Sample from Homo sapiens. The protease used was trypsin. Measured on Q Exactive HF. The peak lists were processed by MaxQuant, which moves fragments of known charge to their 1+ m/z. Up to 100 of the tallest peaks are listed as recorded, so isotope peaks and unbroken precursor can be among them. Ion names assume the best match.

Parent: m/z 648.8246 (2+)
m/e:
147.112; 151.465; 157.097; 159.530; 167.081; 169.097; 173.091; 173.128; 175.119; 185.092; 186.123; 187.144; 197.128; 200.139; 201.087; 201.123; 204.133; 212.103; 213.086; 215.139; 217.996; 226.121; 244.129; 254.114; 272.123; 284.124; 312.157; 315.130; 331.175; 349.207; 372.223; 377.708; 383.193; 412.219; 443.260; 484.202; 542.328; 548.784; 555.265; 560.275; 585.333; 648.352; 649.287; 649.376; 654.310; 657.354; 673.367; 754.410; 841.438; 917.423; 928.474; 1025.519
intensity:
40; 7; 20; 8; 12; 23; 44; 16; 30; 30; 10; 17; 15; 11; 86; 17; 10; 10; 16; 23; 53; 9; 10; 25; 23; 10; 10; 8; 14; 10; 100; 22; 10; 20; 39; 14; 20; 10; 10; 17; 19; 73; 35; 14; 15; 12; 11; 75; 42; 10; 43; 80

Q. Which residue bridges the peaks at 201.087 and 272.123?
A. The interval measures 71.036 and matches alanine (A), residue mass 71.037.

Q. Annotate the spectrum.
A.
y1 147.112
y2 204.133
y4 372.223
y5 443.260
y6 542.328
y7 657.354
y8 754.410
y8^2 377.708
y9 841.438
y10 928.474
y11 1025.519
y12^2 548.784
b2 201.087
b3 272.123
y2-18 186.123
y9-18^2 412.219
b3-18 254.114
a2 173.091
a3 244.129
internal PS-28 157.097
internal PS-18 167.081
internal AP 169.097
internal PS 185.092
internal PD 213.086
internal PDV 312.157
internal PDVA 383.193
internal PSSPD 484.202

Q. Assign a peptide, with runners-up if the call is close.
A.
#1 AEAPSSPDVAPAGK | 0.99

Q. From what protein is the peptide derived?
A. PHD and RING finger domain-containing protein 1 (PHRF1, Q9P1Y6), residues 1355 to 1368.

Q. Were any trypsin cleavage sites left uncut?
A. None present.